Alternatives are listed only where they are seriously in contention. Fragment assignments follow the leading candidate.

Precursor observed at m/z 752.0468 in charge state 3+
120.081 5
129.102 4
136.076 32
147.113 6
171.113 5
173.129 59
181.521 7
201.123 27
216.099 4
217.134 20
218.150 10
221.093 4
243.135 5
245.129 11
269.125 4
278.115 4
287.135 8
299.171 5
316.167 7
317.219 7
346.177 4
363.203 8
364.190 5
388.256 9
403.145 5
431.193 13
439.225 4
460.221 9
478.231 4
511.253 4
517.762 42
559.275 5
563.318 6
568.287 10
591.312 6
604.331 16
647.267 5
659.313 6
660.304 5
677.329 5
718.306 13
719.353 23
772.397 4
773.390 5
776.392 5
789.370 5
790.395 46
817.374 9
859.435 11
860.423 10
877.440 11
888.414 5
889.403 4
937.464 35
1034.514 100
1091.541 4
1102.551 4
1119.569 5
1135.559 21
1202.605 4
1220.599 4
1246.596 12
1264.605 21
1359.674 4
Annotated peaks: 147.113 y1 +K | 218.150 y2 +A | 317.219 y3 +V | 388.256 y4 +A | 604.331 y6 +SE | 719.353 y7 +D | 790.395 y8 +A | 937.464 y9 +F | 1034.514 y10 +P | 517.762 y10^2+ | 1135.559 y11 +T | 568.287 y11^2+ | 1264.605 y12 +E | 201.123 b2 +SL | 364.190 b3 +Y | 478.231 b5 +GG | 591.312 b6 +I | 776.392 b8 +AN | 877.440 b9 +T | 1119.569 b11 +LE | 129.102 y1-H2O | 559.275 y11-H2O^2+ | 1246.596 y12-H2O | 1359.674 y13-H2O | 346.177 b3-H2O | 460.221 b5-H2O | 859.435 b9-H2O | 860.423 b9-NH3 | 1102.551 b11-NH3 | 1202.605 b12-H2O | 173.129 a2 | 563.318 a6 | 171.113 internal GI | 216.099 internal NT | 217.134 internal PF-CO | 221.093 internal YG | 243.135 internal LE | 245.129 internal PF | 269.125 internal ANT-H2O | 278.115 internal YGG | 287.135 internal ANT | 299.171 internal IAN | 316.167 internal PFA | 403.145 internal ADSE | 431.193 internal PFAD | 647.267 internal PFADSE | 120.081 Imm-F | 136.076 Imm-Y
Best candidate: SLYGGIANTLETPFADSEAVAK
Match confidence: 99%
Modified residues: none
Precursor error: +0.9 ppm
Bond coverage: 17 of 21
Precursor neutral mass: 2253.119 Da
Residues whose order the peaks leave open: S1-L2, A7-N8, S17-E18

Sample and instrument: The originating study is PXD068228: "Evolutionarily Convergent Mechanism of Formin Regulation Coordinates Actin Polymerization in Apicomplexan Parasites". Organism: Toxoplasma gondii ME49. Experimental condition: strain: ME49; extract: in-gel tryptic digest. Cleaved with trypsin. Spectrometer: Orbitrap Eclipse.